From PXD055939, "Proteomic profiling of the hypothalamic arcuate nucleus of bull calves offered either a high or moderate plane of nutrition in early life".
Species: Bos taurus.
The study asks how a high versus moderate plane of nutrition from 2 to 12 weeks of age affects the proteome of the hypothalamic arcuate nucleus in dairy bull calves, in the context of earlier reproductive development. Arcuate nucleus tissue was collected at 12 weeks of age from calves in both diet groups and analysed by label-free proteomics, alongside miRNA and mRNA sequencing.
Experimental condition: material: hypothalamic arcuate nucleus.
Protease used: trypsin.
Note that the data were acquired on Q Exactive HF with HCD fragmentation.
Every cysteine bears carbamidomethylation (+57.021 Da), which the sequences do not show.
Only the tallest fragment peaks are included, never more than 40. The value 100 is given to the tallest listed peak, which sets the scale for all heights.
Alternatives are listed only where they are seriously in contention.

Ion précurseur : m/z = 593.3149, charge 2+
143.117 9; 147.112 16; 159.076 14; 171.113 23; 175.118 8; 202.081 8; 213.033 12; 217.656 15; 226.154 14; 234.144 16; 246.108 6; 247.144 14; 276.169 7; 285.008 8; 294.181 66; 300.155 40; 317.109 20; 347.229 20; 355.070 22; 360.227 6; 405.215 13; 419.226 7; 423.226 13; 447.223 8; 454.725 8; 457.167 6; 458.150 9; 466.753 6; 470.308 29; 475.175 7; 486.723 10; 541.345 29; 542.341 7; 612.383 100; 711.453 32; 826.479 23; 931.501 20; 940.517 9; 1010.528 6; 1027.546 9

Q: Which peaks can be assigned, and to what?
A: y1 at 175.118 | y4 at 470.308 | y5 at 541.345 | y6 at 612.383 | y7 at 711.453 | y8 at 826.479 | y9 at 940.517 | y10 at 1027.546 | b2 at 159.076 | b3 at 246.108 | b5 at 475.175 | y10-NH3 at 1010.528 | b5-H2O at 457.167 | b5-NH3 at 458.150 | internal VA-CO at 143.117 | internal VA at 171.113 | internal SN at 202.081 | internal SND at 317.109

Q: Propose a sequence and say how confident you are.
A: SASNDVAAPVVR (99%)

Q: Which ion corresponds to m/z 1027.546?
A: The annotation at m/z 1027.546 is y10, which stands for the last 10 residues (SNDVAAPVVR), charge 1+.

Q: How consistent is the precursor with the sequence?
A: The calculated m/z equals 593.3148; accordingly, the error equals +0.3 ppm.

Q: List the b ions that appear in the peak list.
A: b2, b3 and b5.